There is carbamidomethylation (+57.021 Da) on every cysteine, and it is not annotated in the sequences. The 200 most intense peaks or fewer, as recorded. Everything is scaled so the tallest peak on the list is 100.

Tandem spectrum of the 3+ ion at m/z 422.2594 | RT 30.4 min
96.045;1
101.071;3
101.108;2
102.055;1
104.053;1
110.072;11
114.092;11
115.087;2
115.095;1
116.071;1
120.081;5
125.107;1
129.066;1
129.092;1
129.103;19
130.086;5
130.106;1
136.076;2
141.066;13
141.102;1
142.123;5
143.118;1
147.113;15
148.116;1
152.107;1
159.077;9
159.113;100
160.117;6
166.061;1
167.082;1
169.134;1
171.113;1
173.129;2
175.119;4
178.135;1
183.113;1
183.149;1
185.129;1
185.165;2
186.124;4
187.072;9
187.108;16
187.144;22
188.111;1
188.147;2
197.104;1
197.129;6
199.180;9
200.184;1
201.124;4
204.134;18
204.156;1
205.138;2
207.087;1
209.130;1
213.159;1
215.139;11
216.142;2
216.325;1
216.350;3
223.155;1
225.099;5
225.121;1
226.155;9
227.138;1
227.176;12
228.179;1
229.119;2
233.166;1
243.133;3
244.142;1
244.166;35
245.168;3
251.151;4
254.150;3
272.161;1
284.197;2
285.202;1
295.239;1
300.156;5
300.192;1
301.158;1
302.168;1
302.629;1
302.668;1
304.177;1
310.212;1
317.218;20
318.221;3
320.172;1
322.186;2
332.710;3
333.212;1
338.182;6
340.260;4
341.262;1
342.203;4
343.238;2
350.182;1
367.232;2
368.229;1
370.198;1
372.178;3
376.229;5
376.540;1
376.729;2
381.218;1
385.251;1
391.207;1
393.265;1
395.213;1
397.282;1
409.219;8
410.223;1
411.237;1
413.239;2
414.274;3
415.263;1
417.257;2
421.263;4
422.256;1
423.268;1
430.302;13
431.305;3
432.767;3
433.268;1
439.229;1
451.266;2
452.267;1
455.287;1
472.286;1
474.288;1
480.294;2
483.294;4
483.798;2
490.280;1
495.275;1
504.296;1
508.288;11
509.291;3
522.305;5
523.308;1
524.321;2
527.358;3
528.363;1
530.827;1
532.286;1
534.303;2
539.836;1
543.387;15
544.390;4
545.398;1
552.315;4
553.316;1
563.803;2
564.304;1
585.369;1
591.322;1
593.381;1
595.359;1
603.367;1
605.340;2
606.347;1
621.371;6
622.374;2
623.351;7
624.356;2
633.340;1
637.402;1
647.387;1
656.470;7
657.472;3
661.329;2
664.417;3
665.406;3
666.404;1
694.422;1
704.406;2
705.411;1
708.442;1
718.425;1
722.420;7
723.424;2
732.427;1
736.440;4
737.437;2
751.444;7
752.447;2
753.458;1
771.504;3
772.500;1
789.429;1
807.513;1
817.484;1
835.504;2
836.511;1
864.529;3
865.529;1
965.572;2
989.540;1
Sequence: SVITLSHLAVPK [99%]
Share of listed intensity explained: 41%
Protein: 3 oxoacyl acyl carrier protein reductase (EmuJ_000792800, A0A068YAR5)
Residues: 159-170
Protein's organism: Echinococcus multilocularis
Measured neutral mass: 1263.756 Da
Peaks accounted for: imm. K 101.11 | imm. H 110.07 | y1-18 129.10 | y1-17 130.09 | y1-18 isotope 130.11 | y1 147.11 | y1 isotope 148.12 | a2 159.11 | a2 isotope 160.12 | b2 187.11 | b2 isotope 188.11 | y2-18 226.16 | y2-17 227.14 | y2 244.17 | y2 isotope 245.17 | int(LAV) 284.20 | int(LAV) isotope 285.20 | b3 300.19 | int(TLS) 302.17 | int(LSH-18) 320.17 | int(HLA) 322.19 | y6^2 332.71 | y6^2 isotope 333.21 | int(LSH) 338.18 | y3 343.24 | y7^2 376.23 | y7^2 isotope 376.73 | int(SHLA) 409.22 | int(SHLA) isotope 410.22 | y4 414.27 | y8^2 432.77 | y8^2 isotope 433.27 | int(TLSH) 439.23 | int(LSHL) 451.27 | int(LSHL) isotope 452.27 | y9-18^2 474.29 | y9^2 483.29 | y9^2 isotope 483.80 | y5 527.36 | y5 isotope 528.36 | y10-18^2 530.83 | y10^2 539.84 | y6-17 647.39 | y6 664.42 | y7 751.44 | y7 isotope 752.45 | y8 864.53 | y8 isotope 865.53 | y9 965.57
Further peaks fit a co-eluting peptide: ADILILGK, charge 2, m/z 421.77; its peaks: b2 187.07 | y2 204.13 | b3 300.16 | y3 317.22 | b4 413.24 | y4 430.30 | y5 543.39 | y6 656.47

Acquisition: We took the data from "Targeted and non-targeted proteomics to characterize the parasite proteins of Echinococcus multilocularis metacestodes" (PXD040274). Biological source: Echinococcus multilocularis. Digest: trypsin. Fragmentation | HCD.